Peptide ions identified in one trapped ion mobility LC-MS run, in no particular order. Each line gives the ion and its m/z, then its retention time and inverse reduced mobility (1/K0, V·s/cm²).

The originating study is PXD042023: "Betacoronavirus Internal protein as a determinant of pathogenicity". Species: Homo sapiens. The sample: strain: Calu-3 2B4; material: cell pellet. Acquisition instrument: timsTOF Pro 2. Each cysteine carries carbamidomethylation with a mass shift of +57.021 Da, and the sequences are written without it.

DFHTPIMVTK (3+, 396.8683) RT 30.3 min; 1/K0 = 0.714
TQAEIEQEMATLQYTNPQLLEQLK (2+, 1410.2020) RT 49.7 min; 1/K0 = 1.390
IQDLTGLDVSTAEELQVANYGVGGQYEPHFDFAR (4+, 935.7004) RT 50.4 min; 1/K0 = 1.089
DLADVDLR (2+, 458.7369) RT 48.1 min; 1/K0 = 0.818
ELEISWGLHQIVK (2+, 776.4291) RT 42.3 min; 1/K0 = 1.103
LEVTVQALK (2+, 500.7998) RT 31.3 min; 1/K0 = 0.831
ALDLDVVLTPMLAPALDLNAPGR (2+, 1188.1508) RT 57.4 min; 1/K0 = 1.286
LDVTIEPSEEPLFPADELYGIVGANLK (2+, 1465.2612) RT 56.1 min; 1/K0 = 1.434
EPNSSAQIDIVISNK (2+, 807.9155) RT 33.6 min; 1/K0 = 1.048
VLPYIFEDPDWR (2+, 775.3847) RT 48.7 min; 1/K0 = 1.004
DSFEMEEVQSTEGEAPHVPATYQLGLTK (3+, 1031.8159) RT 43.0 min; 1/K0 = 1.065
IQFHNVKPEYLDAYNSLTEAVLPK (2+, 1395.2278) RT 45.0 min; 1/K0 = 1.417
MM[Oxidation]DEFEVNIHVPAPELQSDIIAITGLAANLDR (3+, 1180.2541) RT 57.0 min; 1/K0 = 1.166
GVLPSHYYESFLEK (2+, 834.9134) RT 38.7 min; 1/K0 = 1.107
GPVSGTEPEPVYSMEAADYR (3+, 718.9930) RT 37.0 min; 1/K0 = 0.968
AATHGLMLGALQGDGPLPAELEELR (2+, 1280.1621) RT 48.6 min; 1/K0 = 1.342
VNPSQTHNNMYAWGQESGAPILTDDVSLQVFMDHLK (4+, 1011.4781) RT 51.2 min; 1/K0 = 1.123
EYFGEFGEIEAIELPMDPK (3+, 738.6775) RT 52.6 min; 1/K0 = 1.010
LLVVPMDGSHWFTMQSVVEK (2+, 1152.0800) RT 49.0 min; 1/K0 = 1.347
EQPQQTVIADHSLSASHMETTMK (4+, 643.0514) RT 28.3 min; 1/K0 = 0.898
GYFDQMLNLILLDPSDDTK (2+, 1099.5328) RT 58.1 min; 1/K0 = 1.221
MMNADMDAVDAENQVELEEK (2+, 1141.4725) RT 38.3 min; 1/K0 = 1.223
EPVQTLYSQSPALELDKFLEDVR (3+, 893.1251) RT 52.4 min; 1/K0 = 1.102
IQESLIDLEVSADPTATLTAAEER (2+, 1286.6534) RT 49.2 min; 1/K0 = 1.361
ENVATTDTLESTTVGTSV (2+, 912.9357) RT 38.6 min; 1/K0 = 1.128
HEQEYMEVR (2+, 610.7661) RT 14.5 min; 1/K0 = 0.903
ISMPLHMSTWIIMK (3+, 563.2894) RT 46.6 min; 1/K0 = 0.784
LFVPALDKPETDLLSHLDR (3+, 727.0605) RT 45.9 min; 1/K0 = 0.994
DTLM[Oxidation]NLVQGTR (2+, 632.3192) RT 33.6 min; 1/K0 = 0.926
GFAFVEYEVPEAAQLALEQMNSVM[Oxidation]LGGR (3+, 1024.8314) RT 56.6 min; 1/K0 = 1.222
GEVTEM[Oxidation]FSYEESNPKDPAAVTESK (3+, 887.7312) RT 30.5 min; 1/K0 = 0.941
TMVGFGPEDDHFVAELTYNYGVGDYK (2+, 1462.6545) RT 49.2 min; 1/K0 = 1.388
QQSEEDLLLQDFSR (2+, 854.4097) RT 43.2 min; 1/K0 = 1.074
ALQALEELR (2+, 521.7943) RT 33.7 min; 1/K0 = 0.865
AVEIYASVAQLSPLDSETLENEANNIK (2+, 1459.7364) RT 50.0 min; 1/K0 = 1.429
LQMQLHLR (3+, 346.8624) RT 26.8 min; 1/K0 = 0.681
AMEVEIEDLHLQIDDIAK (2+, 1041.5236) RT 46.8 min; 1/K0 = 1.281
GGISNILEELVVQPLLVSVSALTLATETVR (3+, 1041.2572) RT 58.6 min; 1/K0 = 1.098
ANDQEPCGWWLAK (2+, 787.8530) RT 38.9 min; 1/K0 = 1.036
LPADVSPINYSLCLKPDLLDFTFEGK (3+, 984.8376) RT 53.4 min; 1/K0 = 1.083
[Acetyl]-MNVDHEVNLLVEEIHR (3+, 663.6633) RT 48.2 min; 1/K0 = 0.913
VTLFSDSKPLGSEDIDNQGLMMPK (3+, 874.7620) RT 43.3 min; 1/K0 = 1.006
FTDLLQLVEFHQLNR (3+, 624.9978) RT 49.3 min; 1/K0 = 0.883
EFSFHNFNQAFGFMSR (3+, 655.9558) RT 46.4 min; 1/K0 = 0.873
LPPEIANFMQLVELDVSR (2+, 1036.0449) RT 57.8 min; 1/K0 = 1.187
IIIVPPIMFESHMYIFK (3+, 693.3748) RT 53.2 min; 1/K0 = 1.002
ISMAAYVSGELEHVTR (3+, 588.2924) RT 42.1 min; 1/K0 = 0.896
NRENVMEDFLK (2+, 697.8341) RT 33.8 min; 1/K0 = 0.991
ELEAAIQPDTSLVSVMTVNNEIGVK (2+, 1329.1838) RT 50.2 min; 1/K0 = 1.358
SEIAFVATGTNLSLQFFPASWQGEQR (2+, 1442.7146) RT 53.7 min; 1/K0 = 1.424
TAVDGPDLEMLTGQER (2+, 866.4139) RT 40.8 min; 1/K0 = 1.075
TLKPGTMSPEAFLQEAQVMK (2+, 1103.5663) RT 44.7 min; 1/K0 = 1.261
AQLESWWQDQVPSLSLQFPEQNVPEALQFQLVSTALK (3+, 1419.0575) RT 58.0 min; 1/K0 = 1.225
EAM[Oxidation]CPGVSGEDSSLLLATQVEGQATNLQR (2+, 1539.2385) RT 44.4 min; 1/K0 = 1.438
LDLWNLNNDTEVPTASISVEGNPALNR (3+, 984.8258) RT 49.9 min; 1/K0 = 1.165
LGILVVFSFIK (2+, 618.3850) RT 56.2 min; 1/K0 = 0.930
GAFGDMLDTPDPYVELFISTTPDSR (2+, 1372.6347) RT 55.7 min; 1/K0 = 1.415
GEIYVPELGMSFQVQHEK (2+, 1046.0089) RT 42.8 min; 1/K0 = 1.347
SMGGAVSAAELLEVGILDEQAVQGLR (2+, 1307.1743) RT 55.5 min; 1/K0 = 1.394
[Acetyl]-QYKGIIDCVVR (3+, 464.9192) RT 28.3 min; 1/K0 = 0.762
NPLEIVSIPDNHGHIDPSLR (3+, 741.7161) RT 39.1 min; 1/K0 = 0.932
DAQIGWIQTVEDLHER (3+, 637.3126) RT 43.7 min; 1/K0 = 0.884
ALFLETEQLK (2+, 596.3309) RT 38.1 min; 1/K0 = 0.932